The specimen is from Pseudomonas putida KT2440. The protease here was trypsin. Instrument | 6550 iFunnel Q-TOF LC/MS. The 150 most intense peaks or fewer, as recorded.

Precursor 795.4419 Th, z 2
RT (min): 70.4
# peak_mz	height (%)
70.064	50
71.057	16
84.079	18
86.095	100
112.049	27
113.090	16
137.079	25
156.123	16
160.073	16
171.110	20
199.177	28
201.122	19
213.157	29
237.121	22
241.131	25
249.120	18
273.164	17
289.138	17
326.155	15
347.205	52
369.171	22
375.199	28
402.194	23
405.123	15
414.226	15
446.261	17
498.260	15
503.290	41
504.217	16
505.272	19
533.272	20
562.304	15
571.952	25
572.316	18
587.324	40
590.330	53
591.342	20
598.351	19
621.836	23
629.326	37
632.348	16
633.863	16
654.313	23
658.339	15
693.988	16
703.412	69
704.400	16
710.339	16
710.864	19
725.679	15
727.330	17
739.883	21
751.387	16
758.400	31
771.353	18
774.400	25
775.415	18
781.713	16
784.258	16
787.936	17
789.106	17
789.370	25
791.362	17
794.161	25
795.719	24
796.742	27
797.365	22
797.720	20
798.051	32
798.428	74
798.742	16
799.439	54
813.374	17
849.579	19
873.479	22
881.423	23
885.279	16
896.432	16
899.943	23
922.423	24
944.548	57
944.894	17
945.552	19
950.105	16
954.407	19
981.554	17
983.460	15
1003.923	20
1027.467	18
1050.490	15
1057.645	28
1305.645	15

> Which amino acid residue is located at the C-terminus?
Arginine, R.

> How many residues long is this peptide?
Length: 15 residues.

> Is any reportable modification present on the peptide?
The answer is no.

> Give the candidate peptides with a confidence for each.
- SALNFLQLLSGVATR (prob. 0.90)

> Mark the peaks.
| m/z | ion |
|---|---|
| 347.205 | y3 |
| 503.290 | y5 |
| 590.330 | y6 |
| 703.412 | y7 |
| 944.548 | y9 |
| 1057.645 | y10 |
| 533.272 | b5 |
| 774.400 | b7 |
| 572.316 | y6-H2O |
| 369.171 | b4-NH3 |
| 629.326 | b6-NH3 |
| 86.095 | imm L/I |
| 945.552 | y9 isotope |

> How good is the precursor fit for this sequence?
Calculated m/z 795.4541 implies an error of -15.4 ppm.

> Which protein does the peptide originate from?
Probable nicotinate-nucleotide pyrophosphorylase [carboxylating] (nadC, Q88PR1), residues 104 to 118.

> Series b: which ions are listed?
b5 and b7.